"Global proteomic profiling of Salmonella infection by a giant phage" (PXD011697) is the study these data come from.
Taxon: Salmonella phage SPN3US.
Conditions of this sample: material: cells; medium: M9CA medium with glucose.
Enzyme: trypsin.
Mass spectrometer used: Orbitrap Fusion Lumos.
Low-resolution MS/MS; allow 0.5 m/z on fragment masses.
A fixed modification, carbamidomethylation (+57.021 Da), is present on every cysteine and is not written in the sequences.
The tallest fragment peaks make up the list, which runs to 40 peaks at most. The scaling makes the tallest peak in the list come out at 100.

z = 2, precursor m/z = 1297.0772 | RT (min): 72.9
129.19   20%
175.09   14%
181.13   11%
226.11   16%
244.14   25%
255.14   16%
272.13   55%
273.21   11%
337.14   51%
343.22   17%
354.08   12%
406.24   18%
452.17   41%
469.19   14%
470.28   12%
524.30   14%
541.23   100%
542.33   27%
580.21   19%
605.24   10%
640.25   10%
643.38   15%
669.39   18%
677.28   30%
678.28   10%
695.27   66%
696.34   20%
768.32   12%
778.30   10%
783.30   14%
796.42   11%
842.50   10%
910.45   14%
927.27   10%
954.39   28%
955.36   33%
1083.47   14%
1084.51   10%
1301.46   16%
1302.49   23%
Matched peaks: {"y1": 175.09, "a2": 181.13, "y2-NH3": 255.14, "y2": 272.13, "b3": 337.14, "y3": 343.22, "b4": 452.17, "y5-NH3": 524.30, "y5": 541.23, "y5 13C": 542.33, "b5": 580.21, "y6": 669.39, "b6-H2O": 677.28, "b6": 695.27, "b6 13C": 696.34, "a7": 768.32, "b7-H2O": 778.30, "y7": 783.30, "b7": 796.42, "b8-NH3": 910.45, "b8": 927.27, "y9": 954.39, "y10": 1083.47, "y10 13C": 1084.51, "y12": 1301.46}
Assignment: [Gln->pyro-Glu]-QPQDKDTMFAFSMEGNNQPTAPR
Match probability: 99%
Other candidates: -
Modified residues: cyclisation to pyroglutamate on the N-terminus
Precursor mass error: +1.0 ppm
Share of listed intensity explained: 73%
Precursor neutral mass: 2592.140 Da
Order not shown by the fragments: Q1-Q3, F9-F11, S12-M13, G15-N16, P19-T20